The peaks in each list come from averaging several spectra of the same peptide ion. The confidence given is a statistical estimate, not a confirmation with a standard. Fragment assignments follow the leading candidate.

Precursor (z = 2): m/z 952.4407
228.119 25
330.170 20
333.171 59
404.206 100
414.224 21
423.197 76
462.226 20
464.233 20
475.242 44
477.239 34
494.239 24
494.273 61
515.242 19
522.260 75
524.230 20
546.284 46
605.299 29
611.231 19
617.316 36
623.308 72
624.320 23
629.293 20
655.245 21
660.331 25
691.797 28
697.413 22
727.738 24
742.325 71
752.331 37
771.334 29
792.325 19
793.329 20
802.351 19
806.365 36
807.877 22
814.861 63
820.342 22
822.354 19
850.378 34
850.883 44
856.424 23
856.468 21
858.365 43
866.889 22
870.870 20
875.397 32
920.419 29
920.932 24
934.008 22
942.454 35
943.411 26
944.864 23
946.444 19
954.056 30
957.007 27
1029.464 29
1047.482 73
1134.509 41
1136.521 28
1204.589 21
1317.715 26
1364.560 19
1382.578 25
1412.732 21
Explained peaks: {"y3": 333.171, "y4": 404.206, "y5": 475.242, "y6": 546.284, "y7": 617.316, "y9": 875.397, "y10": 946.444, "y11": 1047.482, "y12": 1134.509, "y14": 1382.578, "y14^2": 691.797, "y16^2": 814.861, "y17^2": 850.378, "b4": 423.197, "b5": 522.260, "b6": 623.308, "b10": 1029.464, "y9-NH3": 858.365, "y11-H2O^2": 515.242, "y14-H2O": 1364.560, "y16-NH3^2": 806.365, "b6-H2O": 605.299, "b7-H2O": 752.331, "a5": 494.273, "precursor-CH4SO^2": 920.419, "precursor-H2O^2": 943.411, "b6+i": 624.320, "y17^2+i": 850.883, "precursor-CH4SO^2+i": 920.932}
Possible peptides:
1) GFAFVTM[+15.9949]STAEEAAAAADK (0.99)
Formula: C82H126N20O30S; Theoretical neutral mass: 1902.8669 Da; Matched intensity: 59%

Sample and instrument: Organism of origin: Zea mays. Fragmented by CID.